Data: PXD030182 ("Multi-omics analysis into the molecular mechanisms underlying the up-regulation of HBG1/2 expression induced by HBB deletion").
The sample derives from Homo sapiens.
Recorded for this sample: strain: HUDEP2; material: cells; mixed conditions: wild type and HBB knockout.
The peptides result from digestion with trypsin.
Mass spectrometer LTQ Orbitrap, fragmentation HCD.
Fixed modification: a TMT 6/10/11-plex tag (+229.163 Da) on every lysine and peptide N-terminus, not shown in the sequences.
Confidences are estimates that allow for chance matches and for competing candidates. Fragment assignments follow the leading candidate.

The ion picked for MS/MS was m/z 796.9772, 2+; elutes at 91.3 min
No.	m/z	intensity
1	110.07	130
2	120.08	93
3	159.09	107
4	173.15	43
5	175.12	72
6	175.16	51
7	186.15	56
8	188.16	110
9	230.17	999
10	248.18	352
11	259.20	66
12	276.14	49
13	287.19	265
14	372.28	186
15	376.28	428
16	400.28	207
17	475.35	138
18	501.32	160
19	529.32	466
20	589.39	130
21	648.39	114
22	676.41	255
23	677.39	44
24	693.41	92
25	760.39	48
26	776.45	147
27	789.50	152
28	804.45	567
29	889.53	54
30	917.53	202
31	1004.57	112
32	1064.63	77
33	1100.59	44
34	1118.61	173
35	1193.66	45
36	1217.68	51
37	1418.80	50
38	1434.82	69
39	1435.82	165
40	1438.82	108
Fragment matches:
- y1 +K, 376.28
- y2 +V, 475.35
- y3 +N, 589.39
- y4 +S, 676.41
- y5 +I, 789.50
- y7 +FQ, 1064.63
- y8 +E, 1193.66
- b1 +G, 287.19
- b2 +L, 400.28
- b3 +E, 529.32
- b5 +FQ, 804.45
- b6 +I, 917.53
- b7 +S, 1004.57
- b8 +N, 1118.61
- b9 +V, 1217.68
- b8-18, 1100.59
- a1, 259.20
- a2, 372.28
- a3, 501.32
- a5, 776.45
- a6, 889.53
- internal-FQ, 276.14
- F immonium, 120.08
- tag ion, 230.17
Leading candidate: GLEFQISNVK
Match confidence: 99%
PTMs: only the fixed ones
Calculated mass: 1591.9339 Da
Share of listed intensity explained: 76%
Bond coverage: 8 of 9
Order taken from the database: F4-Q5